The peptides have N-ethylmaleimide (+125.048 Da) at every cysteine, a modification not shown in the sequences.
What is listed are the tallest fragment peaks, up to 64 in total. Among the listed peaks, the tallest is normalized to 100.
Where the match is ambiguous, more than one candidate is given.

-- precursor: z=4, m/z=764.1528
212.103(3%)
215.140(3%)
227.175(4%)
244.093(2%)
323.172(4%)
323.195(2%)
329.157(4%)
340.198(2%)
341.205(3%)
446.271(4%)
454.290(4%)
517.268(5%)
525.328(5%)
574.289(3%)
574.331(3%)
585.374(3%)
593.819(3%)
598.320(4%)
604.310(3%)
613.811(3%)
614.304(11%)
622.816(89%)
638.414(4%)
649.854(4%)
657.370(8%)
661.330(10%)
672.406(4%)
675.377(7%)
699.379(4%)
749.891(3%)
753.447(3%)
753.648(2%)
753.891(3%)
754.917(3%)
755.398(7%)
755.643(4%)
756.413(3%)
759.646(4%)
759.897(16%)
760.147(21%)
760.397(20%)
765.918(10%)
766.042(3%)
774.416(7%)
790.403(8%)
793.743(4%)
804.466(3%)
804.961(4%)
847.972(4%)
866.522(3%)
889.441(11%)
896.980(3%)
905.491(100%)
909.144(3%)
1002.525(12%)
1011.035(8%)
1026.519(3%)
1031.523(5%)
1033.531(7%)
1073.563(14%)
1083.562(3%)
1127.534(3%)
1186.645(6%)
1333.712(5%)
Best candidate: RGDVLSAWSGIRPLVSDPNKDDTQSLAR (90%)
Modifications: none | Calculated monoisotopic mass: 3052.5690 Da | Error: +4.3 ppm | Bonds covered: 13 of 27 | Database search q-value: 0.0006 | From protein: Glycerol-3-phosphate dehydrogenase (Gpo1, Q7K569) | Position in protein: 384-411 | Taxon: Drosophila melanogaster
Fragment ions:
905.491,b17 2+
622.816,y11 2+
760.147,precursor-NH3 4+ isotope
760.397,precursor-NH3 4+ 2nd isotope
759.897,precursor-NH3 4+
1002.525,b19-NH3 2+
614.304,y11-NH3 2+
790.403,y7
1011.035,b19 2+
657.370,y6-H2O
1033.531,y9
755.398,b21 3+
675.377,y6
517.268,y9 2+
847.972,b16 2+
759.646,precursor-H2O 4+
446.271,y4
804.961,b15 2+ isotope
699.379,b7
793.743,b22 3+
649.854,b12 2+
329.157,b3
804.466,b15 2+
574.289,y10 2+
212.103,int(PN)
909.144,y25 3+
613.811,y11-H2O 2+
896.980,b17-NH3 2+
574.331,y5
754.917,b14 2+
340.198,int(PNK)

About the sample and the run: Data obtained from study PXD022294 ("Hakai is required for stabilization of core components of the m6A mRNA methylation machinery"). The sample was prepared from Drosophila melanogaster. Cleaved with trypsin. MS2 spectra: HCD, acquired on Q Exactive Plus.